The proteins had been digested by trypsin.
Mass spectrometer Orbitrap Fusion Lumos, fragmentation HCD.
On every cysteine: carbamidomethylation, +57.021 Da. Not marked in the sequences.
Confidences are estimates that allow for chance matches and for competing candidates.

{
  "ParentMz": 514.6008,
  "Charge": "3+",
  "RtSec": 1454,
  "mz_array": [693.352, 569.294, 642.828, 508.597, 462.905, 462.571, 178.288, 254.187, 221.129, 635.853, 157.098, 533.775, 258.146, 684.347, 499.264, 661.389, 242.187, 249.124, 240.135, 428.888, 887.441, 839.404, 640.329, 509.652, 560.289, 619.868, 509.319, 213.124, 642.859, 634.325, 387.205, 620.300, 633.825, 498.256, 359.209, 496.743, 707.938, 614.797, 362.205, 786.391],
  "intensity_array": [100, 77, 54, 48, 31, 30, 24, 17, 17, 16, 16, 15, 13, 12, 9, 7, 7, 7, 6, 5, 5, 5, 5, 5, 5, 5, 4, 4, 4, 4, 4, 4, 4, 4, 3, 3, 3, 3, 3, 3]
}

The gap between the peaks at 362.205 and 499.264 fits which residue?
The distance between the peaks is 137.059, which fits the residue mass of histidine (H), 137.059.

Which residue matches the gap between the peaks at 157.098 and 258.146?
The separation is 101.048, consistent with threonine (T) at residue mass 101.048.

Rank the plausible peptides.
GVTFAARPQDHSQK
Estimated confidence: confident

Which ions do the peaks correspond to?
693.352 [y12^2] | 569.294 [y10^2] | 642.828 [y11^2] | 508.597 [precursor-H2O^3] | 462.905 [y12^3+i] | 462.571 [y12^3] | 221.129 [int TF-CO] | 157.098 [b2] | 533.775 [y9^2] | 258.146 [b3] | 684.347 [y12-H2O^2] | 499.264 [y4] | 249.124 [int TF] | 240.135 [b3-H2O] | 428.888 [y11^3] | 839.404 [y7] | 560.289 [y10-H2O^2] | 634.325 [y11-H2O^2+i] | 387.205 [b4-H2O] | 633.825 [y11-H2O^2] | 498.256 [y8^2] | 362.205 [y3]